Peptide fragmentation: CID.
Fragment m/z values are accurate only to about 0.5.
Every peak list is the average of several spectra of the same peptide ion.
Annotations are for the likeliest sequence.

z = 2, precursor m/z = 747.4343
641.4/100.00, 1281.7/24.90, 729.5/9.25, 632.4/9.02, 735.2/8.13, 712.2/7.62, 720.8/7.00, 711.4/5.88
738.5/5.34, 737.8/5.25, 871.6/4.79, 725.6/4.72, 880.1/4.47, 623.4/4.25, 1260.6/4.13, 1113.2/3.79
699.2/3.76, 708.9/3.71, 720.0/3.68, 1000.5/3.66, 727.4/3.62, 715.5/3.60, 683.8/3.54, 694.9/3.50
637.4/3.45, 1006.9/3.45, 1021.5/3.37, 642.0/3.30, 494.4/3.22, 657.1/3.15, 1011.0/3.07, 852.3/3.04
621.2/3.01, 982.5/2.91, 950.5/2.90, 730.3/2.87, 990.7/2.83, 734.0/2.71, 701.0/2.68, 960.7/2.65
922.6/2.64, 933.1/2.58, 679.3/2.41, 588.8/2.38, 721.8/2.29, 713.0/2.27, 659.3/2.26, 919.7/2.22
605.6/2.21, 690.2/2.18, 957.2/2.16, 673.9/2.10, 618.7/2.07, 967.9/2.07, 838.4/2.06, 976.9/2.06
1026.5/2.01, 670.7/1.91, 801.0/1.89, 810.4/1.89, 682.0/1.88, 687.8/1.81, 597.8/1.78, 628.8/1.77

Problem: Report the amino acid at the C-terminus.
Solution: Lysine, written K.

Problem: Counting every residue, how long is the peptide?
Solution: It contains 13 residues.

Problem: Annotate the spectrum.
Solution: 494.4 y(4) | 623.4 y(5) +E | 950.5 y(8) +TLL | 1021.5 y(9) +A | 1281.7 y(11) +PY | 641.4 y(11)^2 | 871.6 b(8) | 1000.5 b(9) +E | 1260.6 b(11) +LF | 632.4 y(11)-H2O^2 | 982.5 b(9)-H2O

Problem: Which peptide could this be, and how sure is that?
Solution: IVPYATLLELFSK - 99%

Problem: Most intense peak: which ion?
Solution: m/z: 641.4 | Ion: y(11)^2 | Description: the last 11 residues (PYATLLELFSK), charge 2+

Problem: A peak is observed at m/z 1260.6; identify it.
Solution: The peak at m/z 1260.6 is assigned to b(11), which represents the first 11 residues (IVPYATLLELF), charge 1+.

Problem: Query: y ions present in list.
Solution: y4, y5, y8, y9 and y11.